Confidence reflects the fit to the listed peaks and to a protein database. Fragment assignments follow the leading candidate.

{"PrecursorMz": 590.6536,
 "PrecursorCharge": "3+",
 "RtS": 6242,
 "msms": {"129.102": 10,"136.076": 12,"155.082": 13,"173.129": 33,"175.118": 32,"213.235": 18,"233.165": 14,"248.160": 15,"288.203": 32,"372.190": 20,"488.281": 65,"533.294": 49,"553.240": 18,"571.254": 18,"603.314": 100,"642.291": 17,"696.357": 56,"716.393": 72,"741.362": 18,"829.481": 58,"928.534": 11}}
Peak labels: y(1) +R at 175.118, y(2) +L at 288.203, y(4) +AE at 488.281, y(5) +D at 603.314, y(6) +L at 716.393, y(7) +L at 829.481, y(8) +V at 928.534, a(2) at 173.129, int PG at 155.082, int PGMLGD at 571.254
Peptide: LSPGMLGDAVLLDAELR
Confidence: highly likely
Mods: none; Chemical formula: C77H132N20O25S; Calculated monoisotopic mass: 1768.9393 Da; Precursor error: -0.2 ppm; Bonds covered: 7 of 16; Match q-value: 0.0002; Precursor neutral mass: 1768.939 Da; Residues the ladder does not order: L1-A9, A14-E15

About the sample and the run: Taxon: Microbacterium sp. Conditions of this sample: strain: HG3. Proteolytic enzyme: trypsin. Which instrument? Q Exactive HF.